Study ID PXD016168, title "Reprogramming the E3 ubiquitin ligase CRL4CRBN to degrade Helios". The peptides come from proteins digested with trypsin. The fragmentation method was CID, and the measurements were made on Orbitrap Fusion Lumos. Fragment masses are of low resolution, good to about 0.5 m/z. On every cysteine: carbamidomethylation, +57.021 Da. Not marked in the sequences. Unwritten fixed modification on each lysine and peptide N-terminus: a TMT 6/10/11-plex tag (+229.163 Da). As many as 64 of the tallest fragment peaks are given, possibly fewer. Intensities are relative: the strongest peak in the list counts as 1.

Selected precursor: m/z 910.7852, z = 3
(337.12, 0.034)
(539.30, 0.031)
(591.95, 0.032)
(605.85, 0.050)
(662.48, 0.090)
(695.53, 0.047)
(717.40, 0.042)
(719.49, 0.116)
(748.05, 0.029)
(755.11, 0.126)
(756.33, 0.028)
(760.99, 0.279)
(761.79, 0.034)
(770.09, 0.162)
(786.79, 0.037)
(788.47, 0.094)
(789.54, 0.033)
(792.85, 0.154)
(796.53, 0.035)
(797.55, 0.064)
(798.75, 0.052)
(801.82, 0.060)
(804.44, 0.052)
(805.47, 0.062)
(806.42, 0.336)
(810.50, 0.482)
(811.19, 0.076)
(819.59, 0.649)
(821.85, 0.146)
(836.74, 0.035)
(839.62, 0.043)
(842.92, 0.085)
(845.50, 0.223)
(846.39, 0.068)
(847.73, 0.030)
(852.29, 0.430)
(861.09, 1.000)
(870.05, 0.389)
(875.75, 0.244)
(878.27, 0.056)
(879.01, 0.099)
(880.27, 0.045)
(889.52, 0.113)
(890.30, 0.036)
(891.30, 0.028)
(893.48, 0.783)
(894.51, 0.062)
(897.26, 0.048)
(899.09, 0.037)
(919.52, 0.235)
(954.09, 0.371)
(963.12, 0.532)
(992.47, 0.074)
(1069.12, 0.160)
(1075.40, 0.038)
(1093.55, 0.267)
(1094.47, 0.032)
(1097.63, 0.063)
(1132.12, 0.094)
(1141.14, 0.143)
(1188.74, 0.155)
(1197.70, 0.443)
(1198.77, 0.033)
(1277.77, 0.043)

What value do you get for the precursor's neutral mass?
Neutral mass = 3 × (m/z − 1.00728) = 2729.334 Da.

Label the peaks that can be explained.
y3 (337.12), y8 (806.42), y9 (893.48), y10 (992.47), y11 (1093.55), b4 (695.53), b6 (889.52), b9(2+) (605.85), b10(2+) (662.48), b11(2+) (719.49), b12(2+) (770.09), b13(2+) (819.59), b14(2+) (870.05), b15(2+) (919.52), b16(2+) (963.12), b18(2+) (1069.12), b19(2+) (1097.63), b20(2+) (1141.14), b21(2+) (1197.70), b22(2+) (1277.77), b22(3+) (852.29), y8-H2O (788.47), b13-H2O(2+) (810.50), b14-H2O(2+) (861.09), b16-H2O(2+) (954.09), b20-H2O(2+) (1132.12), b21-H2O(2+) (1188.74), y8-H2O+i (789.54), y9+i (894.51), y11+i (1094.47)

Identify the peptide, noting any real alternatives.
TNHIGHTGYLNTVTVSPDGSLCAS, 0.99

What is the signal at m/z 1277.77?
m/z 1277.77 is due to b22(2+), that is, the first 22 residues (TNHIGHTGYLNTVTVSPDGSLC), charge 2+.